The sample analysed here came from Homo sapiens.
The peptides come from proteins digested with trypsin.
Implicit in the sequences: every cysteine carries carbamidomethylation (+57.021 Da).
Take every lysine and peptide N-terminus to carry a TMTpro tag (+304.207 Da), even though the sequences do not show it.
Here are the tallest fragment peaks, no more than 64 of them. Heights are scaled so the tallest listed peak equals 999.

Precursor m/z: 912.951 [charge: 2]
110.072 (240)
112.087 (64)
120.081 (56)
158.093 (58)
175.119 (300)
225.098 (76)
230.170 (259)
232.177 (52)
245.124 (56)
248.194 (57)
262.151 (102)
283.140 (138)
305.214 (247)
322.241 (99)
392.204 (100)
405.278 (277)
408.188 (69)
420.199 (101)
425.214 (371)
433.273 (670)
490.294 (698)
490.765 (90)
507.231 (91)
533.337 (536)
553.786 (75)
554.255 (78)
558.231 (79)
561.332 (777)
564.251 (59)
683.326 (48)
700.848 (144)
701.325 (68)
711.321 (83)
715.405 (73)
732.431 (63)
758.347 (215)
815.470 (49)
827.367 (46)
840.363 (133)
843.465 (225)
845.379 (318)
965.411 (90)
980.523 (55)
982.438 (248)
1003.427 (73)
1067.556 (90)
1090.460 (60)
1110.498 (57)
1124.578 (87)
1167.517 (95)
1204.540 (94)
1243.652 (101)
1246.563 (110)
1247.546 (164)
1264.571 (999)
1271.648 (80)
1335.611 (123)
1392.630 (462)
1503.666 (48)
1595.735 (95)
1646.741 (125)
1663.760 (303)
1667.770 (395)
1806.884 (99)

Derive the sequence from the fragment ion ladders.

Taking the precursor at m/z 912.951 with its charge of 2+, we get a neutral mass of 1823.887 Da.

The y series goes from the C-terminus, and its starting value is water plus a proton (19.018):
y1 175.119: +156.101 = R
y2 262.151: +87.032 = S
y3 425.214: +163.063 = Y
y4 554.255: +129.041 = E
y5 701.325: +147.070 = F
y6 758.347: +57.022 = G
y7 845.379: +87.032 = S
y8 982.438: +137.059 = H
y9 1110.498: +128.060 = Q
y10 1167.517: +57.019 = G
y11 1264.571: +97.054 = P
y12 1335.611: +71.040 = A
y13 1392.630: +57.019 = G
Remaining mass between the last y ion and MH+: 432.26 = Q with the terminal +304.21

With a proton (1.007) as the starting point, the b ladder from the N-terminus reads:
b1 433.273: +432.266 = Q with the terminal +304.21
b2 490.294: +57.021 = G
b3 561.332: +71.038 = A
b5 715.405: +154.073 = a gap consistent with G + P
b6 843.465: +128.060 = Q
b7 980.523: +137.058 = H
b8 1067.556: +87.033 = S
b9 1124.578: +57.022 = G
b10 1271.648: +147.070 = F

Match: QGAPGQHSGFEYSR, calculated mass 1823.888 Da.

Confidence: 99%
Annotated peaks: 1264.571 [y11], 561.332 [b3], 490.294 [b2], 433.273 [b1], 533.337 [a3], 1392.630 [y13], 425.214 [y3], 845.379 [y7], 175.119 [y1], 405.278 [a1], 982.438 [y8], 305.214 [intact tag], 110.072 [immonium H], 843.465 [b6], 758.347 [y6], 1247.546 [y11-NH3], 700.848 [b11²⁺], 283.140 [internal-PGQ], 1335.611 [y12], 1246.563 [y11-H2O], 262.151 [y2], 420.199 [internal-PGQH], 1243.652 [a10], 1167.517 [y10], 507.231 [internal-PGQHS], 490.765 [b7²⁺], 1067.556 [b8], 965.411 [y8-NH3], 1124.578 [b9], 1271.648 [b10], 554.255 [y4], 225.098 [internal-HS], 553.786 [b9-H2O²⁺], 715.405 [b5], 408.188 [y3-NH3], 701.325 [y5], 112.087 [immonium R-NH3], 564.251 [internal-PGQHSG], 158.093 [y1-NH3], 1110.498 [y9], 120.081 [immonium F], 245.124 [y2-NH3], 980.523 [b7], 815.470 [a6], 827.367 [y7-H2O]